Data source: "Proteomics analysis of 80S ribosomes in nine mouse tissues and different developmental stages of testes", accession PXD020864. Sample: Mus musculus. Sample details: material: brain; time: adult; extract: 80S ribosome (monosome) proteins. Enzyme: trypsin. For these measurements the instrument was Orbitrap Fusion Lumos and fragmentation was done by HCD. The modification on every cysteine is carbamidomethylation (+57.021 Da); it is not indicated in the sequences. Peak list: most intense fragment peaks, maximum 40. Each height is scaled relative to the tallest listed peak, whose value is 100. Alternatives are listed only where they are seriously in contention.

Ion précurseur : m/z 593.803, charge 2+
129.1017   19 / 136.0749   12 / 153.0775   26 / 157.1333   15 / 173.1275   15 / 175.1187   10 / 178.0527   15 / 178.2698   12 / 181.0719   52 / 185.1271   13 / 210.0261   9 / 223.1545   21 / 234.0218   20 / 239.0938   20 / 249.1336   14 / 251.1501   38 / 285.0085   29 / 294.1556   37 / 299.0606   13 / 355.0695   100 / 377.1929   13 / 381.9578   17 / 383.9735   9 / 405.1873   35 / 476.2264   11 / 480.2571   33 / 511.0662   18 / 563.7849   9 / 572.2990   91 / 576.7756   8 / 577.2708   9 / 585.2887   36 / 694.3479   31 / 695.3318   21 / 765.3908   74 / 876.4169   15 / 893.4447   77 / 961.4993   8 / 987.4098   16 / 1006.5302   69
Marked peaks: 175.1187: y1 | 480.2571: y4 | 694.3479: y6 | 765.3908: y7 | 893.4447: y8 | 1006.5302: y9 | 181.0719: b1 | 294.1556: b2 | 577.2708: y5-H2O | 876.4169: y8-NH3 | 405.1873: b3-NH3 | 476.2264: b4-NH3 | 153.0775: a1 | 585.2887: p-NH3++ | 136.0749: immonium Y
Suggested sequence: (+43.01)-HLQAVDYAAR [strong, 85%]
Calculated mass: 1185.5891 Da
Explained intensity: 48%
Taxon: Mus musculus
Measured neutral mass: 1185.591 Da